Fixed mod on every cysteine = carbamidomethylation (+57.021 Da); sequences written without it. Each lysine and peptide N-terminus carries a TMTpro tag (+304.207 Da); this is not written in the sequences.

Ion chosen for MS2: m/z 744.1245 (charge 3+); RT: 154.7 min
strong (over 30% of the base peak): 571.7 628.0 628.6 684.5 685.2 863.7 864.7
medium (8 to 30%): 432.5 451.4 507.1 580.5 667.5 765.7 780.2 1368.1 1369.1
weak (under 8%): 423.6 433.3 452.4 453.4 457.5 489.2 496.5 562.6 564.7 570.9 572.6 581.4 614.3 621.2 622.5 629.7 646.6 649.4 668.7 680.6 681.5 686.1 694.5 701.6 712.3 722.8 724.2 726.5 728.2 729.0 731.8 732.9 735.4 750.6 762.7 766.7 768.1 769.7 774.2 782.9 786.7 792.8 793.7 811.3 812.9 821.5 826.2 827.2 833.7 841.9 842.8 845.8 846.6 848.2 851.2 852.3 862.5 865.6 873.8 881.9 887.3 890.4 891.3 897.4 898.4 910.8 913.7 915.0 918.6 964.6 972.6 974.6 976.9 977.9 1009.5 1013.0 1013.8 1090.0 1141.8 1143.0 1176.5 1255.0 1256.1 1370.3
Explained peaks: y(5)(2+) = 432.5, y(1) = 451.4, y(1)+i = 452.4, b(7)(2+) = 507.1, b(8)(2+) = 571.7, y(2) = 580.5, y(2)+i = 581.4, b(9)(2+) = 628.0, b(3) = 646.6, y(3) = 667.5, y(3)+i = 668.7, b(10)(2+) = 684.5, b(13)(2+) = 826.2, b(5) = 842.8, y(5) = 863.7, y(5)+i = 864.7, b(6) = 913.7, y(6) = 976.9, y(6)+i = 977.9, b(9) = 1255.0, b(9)+i = 1256.1, b(10) = 1368.1
Rank 1: DLLPVAVEILPVSEK (99%)
PTMs: only the fixed ones
Molecular formula: C91[13C]14H178N18[15N]4O29
Calculated monoisotopic mass: 2229.3481 Da
Explained intensity: 58%
Protein's organism: Homo sapiens

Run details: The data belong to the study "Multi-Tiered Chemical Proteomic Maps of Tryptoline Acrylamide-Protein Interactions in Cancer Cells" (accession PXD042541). Species: Homo sapiens. Human cancer cells treated with alkynylated stereoprobes; labelled proteins enriched and analysed by multiplexed chemoproteomic LC-MS/MS on Orbitrap Fusion/Eclipse. The sample: strain: Ramos; material: cells. Protease: trypsin. Peptide fragmentation: CID. Expect fragment mass errors of up to 0.5 m/z.